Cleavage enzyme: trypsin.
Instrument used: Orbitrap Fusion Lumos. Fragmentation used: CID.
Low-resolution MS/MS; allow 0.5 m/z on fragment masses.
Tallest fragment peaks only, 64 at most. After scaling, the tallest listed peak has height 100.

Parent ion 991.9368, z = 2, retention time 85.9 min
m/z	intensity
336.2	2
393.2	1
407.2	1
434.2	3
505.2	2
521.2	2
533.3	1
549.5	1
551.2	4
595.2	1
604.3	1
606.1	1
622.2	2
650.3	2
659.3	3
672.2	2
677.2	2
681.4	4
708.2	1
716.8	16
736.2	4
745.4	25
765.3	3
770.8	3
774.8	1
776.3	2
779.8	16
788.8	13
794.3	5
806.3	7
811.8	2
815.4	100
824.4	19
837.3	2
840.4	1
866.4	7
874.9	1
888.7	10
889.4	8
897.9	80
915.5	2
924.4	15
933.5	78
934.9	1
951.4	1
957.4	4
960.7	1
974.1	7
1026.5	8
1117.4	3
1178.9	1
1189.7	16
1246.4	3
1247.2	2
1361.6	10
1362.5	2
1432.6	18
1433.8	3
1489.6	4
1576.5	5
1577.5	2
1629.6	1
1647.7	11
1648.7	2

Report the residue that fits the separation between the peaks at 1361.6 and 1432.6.
Measured gap 71.0 versus residue mass 71.0: a match to alanine (A).

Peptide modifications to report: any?
Yes, the peptide bears a TMT 6/10/11-plex tag on the N-terminus and carbamidomethylation on C6.

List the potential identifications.
[TMT6plex]-YQEDTC[Carbamidomethyl]YGDAGSAFAV
Chance of being right: 99%

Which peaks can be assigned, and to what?
y3 (336.2), y4 (407.2), y6 (551.2), y9 (794.3), y10 (957.4), y11 (1117.4), b1 (393.2), b2 (521.2), b3 (650.3), b4 (765.3), b5 (866.4), b6 (1026.5), b8 (1246.4), b9 (1361.6), b10 (1432.6), b11 (1489.6), b12 (1576.5), b13 (1647.7), y9-H2O (776.3), b13-H2O (1629.6), b8 isotope (1247.2), b9 isotope (1362.5), b12 isotope (1577.5), b13 isotope (1648.7)